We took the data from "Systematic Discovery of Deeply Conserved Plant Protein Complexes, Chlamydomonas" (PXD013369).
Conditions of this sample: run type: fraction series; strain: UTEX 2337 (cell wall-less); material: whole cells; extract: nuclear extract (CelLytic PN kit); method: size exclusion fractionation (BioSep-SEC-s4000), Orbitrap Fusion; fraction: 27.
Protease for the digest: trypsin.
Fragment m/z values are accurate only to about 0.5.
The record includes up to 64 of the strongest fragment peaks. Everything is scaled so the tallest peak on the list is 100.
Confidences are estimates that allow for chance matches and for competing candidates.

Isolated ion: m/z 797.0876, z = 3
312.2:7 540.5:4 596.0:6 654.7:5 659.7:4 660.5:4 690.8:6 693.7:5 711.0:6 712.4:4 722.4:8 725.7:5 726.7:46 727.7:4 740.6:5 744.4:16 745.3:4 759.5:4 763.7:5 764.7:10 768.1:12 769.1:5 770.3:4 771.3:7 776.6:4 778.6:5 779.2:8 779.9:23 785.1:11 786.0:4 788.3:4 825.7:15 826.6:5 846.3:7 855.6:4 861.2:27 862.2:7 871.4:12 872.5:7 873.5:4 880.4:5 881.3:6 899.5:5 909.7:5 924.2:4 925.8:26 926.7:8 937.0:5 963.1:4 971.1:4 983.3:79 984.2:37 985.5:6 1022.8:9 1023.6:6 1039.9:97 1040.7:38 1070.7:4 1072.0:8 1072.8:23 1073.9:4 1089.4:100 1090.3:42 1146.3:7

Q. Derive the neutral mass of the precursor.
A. 2388.241 Da, i.e. (m/z − 1.00728) × 3.

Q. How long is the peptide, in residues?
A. The peptide has 21 residues.

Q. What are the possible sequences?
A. VLVLDEADNLLDM(ox)GFRPQISK (99%)

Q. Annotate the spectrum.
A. y19^2 at 1089.4 | y18^2 at 1039.9 | y17^2 at 983.3 | y19^3 at 726.7 | y15^2 at 861.2 | y16^2 at 925.8 | y14^2 at 825.7 | y13^2 at 768.1 | b7-H2O at 722.4 | b3 at 312.2 | y12^2 at 711.0 | b16^2 at 909.7 | b7 at 740.6

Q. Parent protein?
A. ATP-dependent RNA helicase (CHLRE_16g661900v5, A0A2K3CTK9), residues 224 to 244; number of other genes with the same peptide: 1.

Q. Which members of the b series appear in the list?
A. b3, b7 and b16.